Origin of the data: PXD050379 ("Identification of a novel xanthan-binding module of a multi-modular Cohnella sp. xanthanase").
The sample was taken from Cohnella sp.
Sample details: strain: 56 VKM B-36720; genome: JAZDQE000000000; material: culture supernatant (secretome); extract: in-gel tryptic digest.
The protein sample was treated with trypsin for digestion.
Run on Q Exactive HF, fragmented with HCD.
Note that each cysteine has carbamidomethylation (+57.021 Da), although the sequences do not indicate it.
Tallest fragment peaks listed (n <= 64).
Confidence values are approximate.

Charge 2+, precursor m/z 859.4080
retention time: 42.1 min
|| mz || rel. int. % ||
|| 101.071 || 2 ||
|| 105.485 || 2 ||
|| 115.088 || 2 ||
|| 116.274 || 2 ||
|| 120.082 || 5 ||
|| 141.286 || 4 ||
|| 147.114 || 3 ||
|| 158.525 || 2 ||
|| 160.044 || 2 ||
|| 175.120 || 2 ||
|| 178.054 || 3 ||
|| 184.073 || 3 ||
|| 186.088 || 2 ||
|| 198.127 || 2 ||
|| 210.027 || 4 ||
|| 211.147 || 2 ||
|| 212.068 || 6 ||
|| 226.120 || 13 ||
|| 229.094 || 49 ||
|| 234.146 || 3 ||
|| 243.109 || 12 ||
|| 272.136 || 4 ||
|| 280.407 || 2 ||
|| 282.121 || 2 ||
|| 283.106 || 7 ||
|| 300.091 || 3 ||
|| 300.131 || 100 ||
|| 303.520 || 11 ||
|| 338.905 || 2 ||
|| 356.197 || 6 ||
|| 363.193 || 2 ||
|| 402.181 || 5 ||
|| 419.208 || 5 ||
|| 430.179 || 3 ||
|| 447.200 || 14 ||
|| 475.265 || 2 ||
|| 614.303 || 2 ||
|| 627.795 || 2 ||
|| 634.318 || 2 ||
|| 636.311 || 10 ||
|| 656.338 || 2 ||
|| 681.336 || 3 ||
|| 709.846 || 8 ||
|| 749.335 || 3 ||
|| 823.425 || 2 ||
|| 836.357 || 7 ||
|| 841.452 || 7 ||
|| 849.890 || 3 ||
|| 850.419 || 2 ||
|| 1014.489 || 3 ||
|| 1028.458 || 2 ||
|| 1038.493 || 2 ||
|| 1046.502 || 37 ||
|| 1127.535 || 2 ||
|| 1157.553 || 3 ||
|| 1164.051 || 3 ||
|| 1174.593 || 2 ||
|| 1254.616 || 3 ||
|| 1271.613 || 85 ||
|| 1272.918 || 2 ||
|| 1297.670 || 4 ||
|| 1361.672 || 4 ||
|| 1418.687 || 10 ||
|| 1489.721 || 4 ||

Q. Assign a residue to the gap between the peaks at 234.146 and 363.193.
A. The distance between the peaks is 129.047, which fits the residue mass of glutamate (E), 129.043.

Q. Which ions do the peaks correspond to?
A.
| m/z | ion |
|---|---|
| 300.131 | b3 |
| 1271.613 | y11 |
| 229.094 | b2 |
| 1046.502 | y9 |
| 447.200 | b4 |
| 226.120 | PQ internal |
| 636.311 | y11(2+) |
| 1418.687 | y12 |
| 709.846 | y12(2+) |
| 836.357 | y7 |
| 283.106 | b3-NH3 |
| 212.068 | b2-NH3 |
| 120.082 | Imm-F |
| 419.208 | a4 |
| 272.136 | a3 |
| 1489.721 | y13 |
| 234.146 | y2 |
| 430.179 | b4-NH3 |
| 749.335 | y6 |
| 147.114 | y1 |
| 282.121 | b3-H2O |
| 627.795 | y11-NH3(2+) |
| 101.071 | Imm-Q |
| 363.193 | y3 |
| 186.088 | NA internal |

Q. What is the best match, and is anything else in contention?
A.
  NNAFPQPLSEQEESK - 0.99

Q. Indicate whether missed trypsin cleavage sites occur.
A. No, none.